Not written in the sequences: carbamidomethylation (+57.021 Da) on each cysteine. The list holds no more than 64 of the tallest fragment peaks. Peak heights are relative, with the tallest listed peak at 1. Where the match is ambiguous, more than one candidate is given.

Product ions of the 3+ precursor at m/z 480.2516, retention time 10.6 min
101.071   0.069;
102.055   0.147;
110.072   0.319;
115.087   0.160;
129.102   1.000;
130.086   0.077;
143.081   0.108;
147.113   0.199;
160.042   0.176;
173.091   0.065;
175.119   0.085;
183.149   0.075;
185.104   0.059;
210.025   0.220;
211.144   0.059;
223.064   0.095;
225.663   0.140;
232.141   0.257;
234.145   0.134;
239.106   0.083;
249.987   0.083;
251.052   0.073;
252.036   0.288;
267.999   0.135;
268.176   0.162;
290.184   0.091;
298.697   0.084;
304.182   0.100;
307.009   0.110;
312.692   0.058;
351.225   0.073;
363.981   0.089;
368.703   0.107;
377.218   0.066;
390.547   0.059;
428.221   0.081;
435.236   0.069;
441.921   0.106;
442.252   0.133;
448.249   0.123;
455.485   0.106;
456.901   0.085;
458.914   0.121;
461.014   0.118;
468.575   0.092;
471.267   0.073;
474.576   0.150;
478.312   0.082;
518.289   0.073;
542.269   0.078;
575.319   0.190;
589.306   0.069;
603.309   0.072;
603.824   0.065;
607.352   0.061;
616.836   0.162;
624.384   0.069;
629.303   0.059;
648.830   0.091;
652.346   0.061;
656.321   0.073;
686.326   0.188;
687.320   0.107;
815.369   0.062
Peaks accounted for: imm E = 102.055, imm H = 110.072, y1-H2O = 129.102, y1-NH3 = 130.086, y1 = 147.113, y2 = 234.145, b2-NH3 = 268.176, b5-NH3++ = 304.182, b5++ = 312.692, b6-NH3++ = 368.703, b6++ = 377.218, y4 = 428.221, p-NH3+++ = 474.576, b4-NH3 = 478.312, y5 = 542.269, b11++ = 603.309, b5-NH3 = 607.352, b5 = 624.384, y6 = 629.303, y7 = 686.326, y8 = 815.369
Assignment: KRPLEEGSNGHSK
Certainty: very high
Modifications: none | Formula: C59H99N21O21 | Precursor error: +0.4 ppm | Cleavages seen: 7 of 12 | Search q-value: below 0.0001 | Protein match: Double-stranded RNA-specific editase 1 (ADARB1, P78563) | Position in protein: 52-64

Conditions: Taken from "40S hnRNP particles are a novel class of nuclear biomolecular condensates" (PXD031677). This sample is of Homo sapiens origin. The digest was prepared with trypsin.